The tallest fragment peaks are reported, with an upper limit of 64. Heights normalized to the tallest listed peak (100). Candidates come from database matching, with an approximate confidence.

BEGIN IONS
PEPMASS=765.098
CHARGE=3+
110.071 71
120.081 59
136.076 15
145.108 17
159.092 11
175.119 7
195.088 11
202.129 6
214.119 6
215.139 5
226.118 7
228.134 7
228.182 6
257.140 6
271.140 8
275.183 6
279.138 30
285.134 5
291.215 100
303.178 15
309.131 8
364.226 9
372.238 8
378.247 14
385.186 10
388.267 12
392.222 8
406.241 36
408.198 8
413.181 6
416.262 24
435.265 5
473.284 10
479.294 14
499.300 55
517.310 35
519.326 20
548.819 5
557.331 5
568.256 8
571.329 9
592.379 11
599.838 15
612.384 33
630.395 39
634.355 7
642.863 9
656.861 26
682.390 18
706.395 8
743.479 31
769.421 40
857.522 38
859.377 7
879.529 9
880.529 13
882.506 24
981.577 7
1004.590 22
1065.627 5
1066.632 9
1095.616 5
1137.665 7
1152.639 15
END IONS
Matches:
1. [+144.1021]-GTLTILNFHGNVISYIDK[+144.1021] 0.99
Elemental formula: C100[13C]6H169N25[15N]2O29; Monoisotopic mass: 2292.2722 Da; From protein: Leucine rich repeat containing 37A (Lrrc37a, B1AWG4); Protein's organism: Mus musculus; Order not shown by the fragments: none
Fragment assignments: 291.22 is y1 +K[+144.1021] | 406.24 is y2 +D | 519.33 is y3 +I | 682.39 is y4 +Y | 769.42 is y5 +S | 882.51 is y6 +I | 981.58 is y7 +V | 1095.62 is y8 +N | 1152.64 is y9 +G | 202.13 is b1 +[+144.1021]-G | 303.18 is b2 +T | 416.26 is b3 +L | 517.31 is b4 +T | 630.40 is b5 +I | 743.48 is b6 +L | 857.52 is b7 +N | 1004.59 is b8 +F | 571.33 is b9^2+ +H | 599.84 is b10^2+ +G | 656.86 is b11^2+ +N | 706.40 is b12^2+ +V | 499.30 is b4-H2O | 612.38 is b5-H2O | 275.18 is a2 | 388.27 is a3 | 195.09 is internal-HG | 214.12 is internal-NV | 215.14 is internal-TL | 228.13 is internal-LN | 257.14 is internal-FH-CO | 271.14 is internal-GNV | 285.13 is internal-FH | 309.13 is internal-HGN | 408.20 is internal-HGNV | 110.07 is imm H | 120.08 is imm F | 136.08 is imm Y | 145.11 is tag ion

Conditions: The specimen is from Mus musculus. Cmtm4 knockout mice made by CRISPR-Cas9 show male infertility. Sperm proteins from pooled knockout and wild-type mice were compared by iTRAQ-labelled quantitative proteomics. Sample details: material: sperm; itraq mix: Cmtm4 knockout and wild type. Protein digestion was performed with trypsin. Acquisition instrument: Q Exactive.